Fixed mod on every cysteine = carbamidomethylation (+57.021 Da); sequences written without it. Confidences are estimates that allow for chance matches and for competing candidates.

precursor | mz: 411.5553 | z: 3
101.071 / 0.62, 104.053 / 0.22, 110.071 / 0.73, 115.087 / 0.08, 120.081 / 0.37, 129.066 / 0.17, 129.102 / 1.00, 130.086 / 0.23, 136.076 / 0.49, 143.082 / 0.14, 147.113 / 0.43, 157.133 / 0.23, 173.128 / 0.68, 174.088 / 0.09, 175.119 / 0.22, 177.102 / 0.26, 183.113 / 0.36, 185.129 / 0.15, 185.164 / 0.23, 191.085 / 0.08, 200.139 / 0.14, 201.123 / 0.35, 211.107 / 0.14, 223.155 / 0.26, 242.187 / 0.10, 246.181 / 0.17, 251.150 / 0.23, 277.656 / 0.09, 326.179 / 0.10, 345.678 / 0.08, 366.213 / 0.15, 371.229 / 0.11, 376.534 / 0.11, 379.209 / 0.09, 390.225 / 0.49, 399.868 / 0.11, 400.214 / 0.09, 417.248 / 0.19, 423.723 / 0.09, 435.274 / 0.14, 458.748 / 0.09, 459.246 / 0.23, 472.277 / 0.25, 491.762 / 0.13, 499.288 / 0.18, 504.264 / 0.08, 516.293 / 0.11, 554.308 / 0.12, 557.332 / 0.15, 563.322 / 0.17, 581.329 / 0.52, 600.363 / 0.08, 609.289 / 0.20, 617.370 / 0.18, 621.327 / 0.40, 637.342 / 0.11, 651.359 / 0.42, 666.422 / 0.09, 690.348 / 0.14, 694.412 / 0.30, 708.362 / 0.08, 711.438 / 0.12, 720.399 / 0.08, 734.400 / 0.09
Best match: HLAIM[Oxidation]PHLER (very strong)
Mods: oxidation on M5
Formula: C54H89N17O14S
Calculated mass: 1231.6496 Da
Precursor mass error: -4.4 ppm
Share of listed intensity explained: 25%
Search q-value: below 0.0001
Precursor neutral mass: 1231.644 Da
Order not shown by the fragments: H1-L2, A3-I4, L8-E9
Fragment matches:
101.071 / 0.62 n/a, 104.053 / 0.22 immonium M, 110.071 / 0.73 immonium H, 115.087 / 0.08 n/a, 120.081 / 0.37 n/a, 129.066 / 0.17 n/a, 129.102 / 1.00 n/a, 130.086 / 0.23 n/a, 136.076 / 0.49 n/a, 143.082 / 0.14 n/a, 147.113 / 0.43 n/a, 157.133 / 0.23 n/a, 173.128 / 0.68 n/a, 174.088 / 0.09 n/a, 175.119 / 0.22 y1, 177.102 / 0.26 n/a, 183.113 / 0.36 n/a, 185.129 / 0.15 n/a, 185.164 / 0.23 n/a, 191.085 / 0.08 n/a, 200.139 / 0.14 n/a, 201.123 / 0.35 n/a, 211.107 / 0.14 n/a, 223.155 / 0.26 a2, 242.187 / 0.10 n/a, 246.181 / 0.17 n/a, 251.150 / 0.23 b2, 277.656 / 0.09 y4^2+, 326.179 / 0.10 y5^2+, 345.678 / 0.08 n/a, 366.213 / 0.15 n/a, 371.229 / 0.11 n/a, 376.534 / 0.11 n/a, 379.209 / 0.09 n/a, 390.225 / 0.49 parent-64^3+, 399.868 / 0.11 n/a, 400.214 / 0.09 y3-17, 417.248 / 0.19 y3, 423.723 / 0.09 n/a, 435.274 / 0.14 b4, 458.748 / 0.09 n/a, 459.246 / 0.23 n/a, 472.277 / 0.25 n/a, 491.762 / 0.13 y8^2+, 499.288 / 0.18 n/a, 504.264 / 0.08 n/a, 516.293 / 0.11 n/a, 554.308 / 0.12 y4, 557.332 / 0.15 n/a, 563.322 / 0.17 n/a, 581.329 / 0.52 n/a, 600.363 / 0.08 n/a, 609.289 / 0.20 n/a, 617.370 / 0.18 n/a, 621.327 / 0.40 n/a, 637.342 / 0.11 n/a, 651.359 / 0.42 y5, 666.422 / 0.09 n/a, 690.348 / 0.14 n/a, 694.412 / 0.30 n/a, 708.362 / 0.08 n/a, 711.438 / 0.12 n/a, 720.399 / 0.08 n/a, 734.400 / 0.09 y6-64

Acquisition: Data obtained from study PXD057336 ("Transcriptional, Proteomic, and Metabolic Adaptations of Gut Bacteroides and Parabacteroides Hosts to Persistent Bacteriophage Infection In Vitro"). Proteins were subjected to digestion with trypsin. MS/MS on Orbitrap Exploris 480, fragmentation by HCD.